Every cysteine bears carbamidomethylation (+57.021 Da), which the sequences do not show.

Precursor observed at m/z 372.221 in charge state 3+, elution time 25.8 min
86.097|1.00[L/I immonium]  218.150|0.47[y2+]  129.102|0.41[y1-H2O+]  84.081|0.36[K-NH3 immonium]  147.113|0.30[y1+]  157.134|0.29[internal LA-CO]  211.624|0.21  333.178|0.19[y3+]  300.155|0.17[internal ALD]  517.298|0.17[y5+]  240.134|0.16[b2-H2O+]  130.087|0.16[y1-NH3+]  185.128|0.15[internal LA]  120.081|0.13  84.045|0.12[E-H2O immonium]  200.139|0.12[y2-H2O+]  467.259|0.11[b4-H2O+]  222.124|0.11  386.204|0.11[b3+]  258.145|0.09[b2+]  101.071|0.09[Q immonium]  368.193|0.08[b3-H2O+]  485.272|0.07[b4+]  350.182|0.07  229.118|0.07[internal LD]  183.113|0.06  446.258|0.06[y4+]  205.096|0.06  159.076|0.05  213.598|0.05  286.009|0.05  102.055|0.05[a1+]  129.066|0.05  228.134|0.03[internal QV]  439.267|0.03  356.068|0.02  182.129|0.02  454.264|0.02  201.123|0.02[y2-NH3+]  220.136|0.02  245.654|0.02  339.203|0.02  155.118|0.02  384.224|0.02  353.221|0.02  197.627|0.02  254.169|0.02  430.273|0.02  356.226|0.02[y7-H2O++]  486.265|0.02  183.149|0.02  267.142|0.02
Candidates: {"EKQVLALDAK": "confident"}
Mods: none | Chemical formula: C49H87N13O16 | Calculated mass: 1113.6394 Da | Protein: Succinate--CoA ligase [ADP-forming] subunit beta (sucC, N0BB48) | Order not fixed by the main ion series: E1-K2

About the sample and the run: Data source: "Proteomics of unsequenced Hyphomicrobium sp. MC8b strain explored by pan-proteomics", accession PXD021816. Material from Hyphomicrobium sp. MC8b was analysed. Sample conditions: strain: MC8b; material: cells; medium: mineral minimal medium; time: exponential phase; genome: PRJEB40967. Proteolysis: trypsin. MS/MS acquired on Q Exactive HF.